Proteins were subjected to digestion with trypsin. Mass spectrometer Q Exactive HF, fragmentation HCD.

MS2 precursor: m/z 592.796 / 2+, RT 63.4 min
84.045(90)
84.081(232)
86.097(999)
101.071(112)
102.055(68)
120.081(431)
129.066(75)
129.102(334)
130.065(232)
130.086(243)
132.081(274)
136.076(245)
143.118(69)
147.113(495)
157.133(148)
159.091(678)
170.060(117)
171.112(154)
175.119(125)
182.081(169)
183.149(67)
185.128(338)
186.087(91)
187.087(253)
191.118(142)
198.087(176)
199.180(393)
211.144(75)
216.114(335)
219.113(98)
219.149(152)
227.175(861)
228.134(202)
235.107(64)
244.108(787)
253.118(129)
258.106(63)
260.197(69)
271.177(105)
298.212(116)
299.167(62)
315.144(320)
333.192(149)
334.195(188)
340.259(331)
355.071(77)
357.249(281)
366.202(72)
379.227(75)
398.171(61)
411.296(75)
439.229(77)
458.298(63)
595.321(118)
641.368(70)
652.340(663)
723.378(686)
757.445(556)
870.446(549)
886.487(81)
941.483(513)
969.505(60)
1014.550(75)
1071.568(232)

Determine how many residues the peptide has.
The peptide is 11 residues long.

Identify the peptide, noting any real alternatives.
GWAFAGGVTYR (0.99)

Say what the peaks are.
  244.108 b2
  723.378 y7
  159.091 immonium W
  652.340 y6
  870.446 y8
  941.483 y9
  120.081 immonium F
  216.114 a2
  315.144 b3
  136.076 immonium Y
  175.119 y1
  595.321 y5
  186.087 internal AGG
  439.229 y3

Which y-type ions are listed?
y1, y3, y5, y6, y7, y8 and y9.